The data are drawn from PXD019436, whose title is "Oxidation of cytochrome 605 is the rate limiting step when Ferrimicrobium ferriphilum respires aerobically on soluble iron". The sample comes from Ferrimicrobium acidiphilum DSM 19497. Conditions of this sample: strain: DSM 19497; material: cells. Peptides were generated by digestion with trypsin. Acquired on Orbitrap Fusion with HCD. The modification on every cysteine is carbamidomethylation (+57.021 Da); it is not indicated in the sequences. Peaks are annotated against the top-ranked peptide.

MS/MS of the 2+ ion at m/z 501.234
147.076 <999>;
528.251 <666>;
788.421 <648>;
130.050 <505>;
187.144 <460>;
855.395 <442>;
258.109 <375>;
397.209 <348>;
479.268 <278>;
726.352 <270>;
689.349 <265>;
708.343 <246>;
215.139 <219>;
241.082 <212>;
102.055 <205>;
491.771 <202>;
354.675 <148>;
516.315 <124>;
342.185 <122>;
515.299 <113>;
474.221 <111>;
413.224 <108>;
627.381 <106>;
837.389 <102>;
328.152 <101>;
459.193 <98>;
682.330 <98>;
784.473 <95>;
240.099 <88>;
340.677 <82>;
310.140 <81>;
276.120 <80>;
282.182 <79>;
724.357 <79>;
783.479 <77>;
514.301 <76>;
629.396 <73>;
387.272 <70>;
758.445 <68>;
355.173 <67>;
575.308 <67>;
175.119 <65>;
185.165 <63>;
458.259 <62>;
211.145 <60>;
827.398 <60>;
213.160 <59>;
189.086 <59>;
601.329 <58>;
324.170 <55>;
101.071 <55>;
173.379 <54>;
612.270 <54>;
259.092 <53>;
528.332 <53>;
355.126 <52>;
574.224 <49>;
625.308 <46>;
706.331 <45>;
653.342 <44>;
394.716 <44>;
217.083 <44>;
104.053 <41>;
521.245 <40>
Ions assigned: 147.076 -> y1 +Q, 276.120 -> y2 +E, 474.221 -> y4 +PT, 342.185 -> b3 +MPL, 413.224 -> b4 +A, 528.251 -> b5 +D, 625.308 -> b6 +P, 726.352 -> b7 +T, 855.395 -> b8 +E, 130.050 -> y1-NH3, 258.109 -> y2-H2O, 259.092 -> y2-NH3, 708.343 -> b7-H2O, 837.389 -> b8-H2O, 827.398 -> a8, 211.145 -> internal PL, 282.182 -> internal PLA, 310.140 -> internal PTE-H2O, 328.152 -> internal PTE, 397.209 -> internal PLAD, 101.071 -> imm. Q, 102.055 -> imm. E, 104.053 -> imm. M
Sequences that fit: {"MPLADPTEQ": "near certain, 98%"}
Modifications: none
Elemental formula: C42H68N10O16S
Monoisotopic mass: 1000.4535 Da
Share of listed intensity explained: 52%
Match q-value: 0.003
Protein's organism: Ferrimicrobium acidiphilum
Observed mass: 1000.453 Da